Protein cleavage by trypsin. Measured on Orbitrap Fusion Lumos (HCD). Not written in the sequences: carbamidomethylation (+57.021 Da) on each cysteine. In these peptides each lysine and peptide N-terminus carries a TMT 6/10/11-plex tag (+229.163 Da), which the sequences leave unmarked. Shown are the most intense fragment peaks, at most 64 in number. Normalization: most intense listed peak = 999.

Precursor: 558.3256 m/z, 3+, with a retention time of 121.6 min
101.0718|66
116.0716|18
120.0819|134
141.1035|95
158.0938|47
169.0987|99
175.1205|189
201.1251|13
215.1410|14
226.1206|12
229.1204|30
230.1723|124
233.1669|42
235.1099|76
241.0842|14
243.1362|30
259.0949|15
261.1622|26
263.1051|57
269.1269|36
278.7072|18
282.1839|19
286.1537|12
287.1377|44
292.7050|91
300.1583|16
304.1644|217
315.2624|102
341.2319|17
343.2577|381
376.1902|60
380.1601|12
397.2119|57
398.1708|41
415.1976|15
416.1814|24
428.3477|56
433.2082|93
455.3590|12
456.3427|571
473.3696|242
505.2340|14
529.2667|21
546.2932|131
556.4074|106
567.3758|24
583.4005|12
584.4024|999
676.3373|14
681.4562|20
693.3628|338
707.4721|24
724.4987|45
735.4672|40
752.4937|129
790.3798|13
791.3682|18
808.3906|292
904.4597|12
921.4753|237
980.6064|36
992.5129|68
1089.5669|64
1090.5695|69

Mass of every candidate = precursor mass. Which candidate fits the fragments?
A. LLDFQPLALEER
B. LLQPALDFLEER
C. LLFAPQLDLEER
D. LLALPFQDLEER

Which one? B, LLQPALDFLEER. Matched fragment ions of the b and y series: 6 for A, 15 for B, 6 for C and 6 for D.

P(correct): 99%
Peak labels: 101.0718 = immonium Q, 120.0819 = immonium F, 141.1035 = internal PA-CO, 158.0938 = y1-NH3, 169.0987 = internal PA, 175.1205 = y1, 201.1251 = internal LD-CO, 215.1410 = internal LE-CO, 226.1206 = internal QP, 229.1204 = internal LD, 230.1723 = whole tag, 233.1669 = internal FL-CO, 235.1099 = internal DF-CO, 241.0842 = internal EE-H2O, 243.1362 = internal LE, 259.0949 = internal EE, 261.1622 = internal FL, 263.1051 = internal DF, 282.1839 = internal PAL, 286.1537 = y2-H2O, 287.1377 = y2-NH3, 300.1583 = internal ALD, 304.1644 = y2, 315.2624 = a1, 343.2577 = b1, 376.1902 = internal LDF, 397.2119 = internal PALD, 415.1976 = y3-H2O, 416.1814 = y3-NH3, 428.3477 = a2, 433.2082 = y3, 456.3427 = b2, 505.2340 = internal DFLE, 529.2667 = y4-NH3, 546.2932 = y4, 556.4074 = a3, 567.3758 = b3-NH3, 584.4024 = b3, 676.3373 = y5-NH3, 681.4562 = b4, 693.3628 = y5, 724.4987 = a5, 735.4672 = b5-NH3, 752.4937 = b5, 790.3798 = y6-H2O, 791.3682 = y6-NH3, 808.3906 = y6, 921.4753 = y7, 980.6064 = b7, 992.5129 = y8, 1089.5669 = y9, 1090.5695 = y9 iso1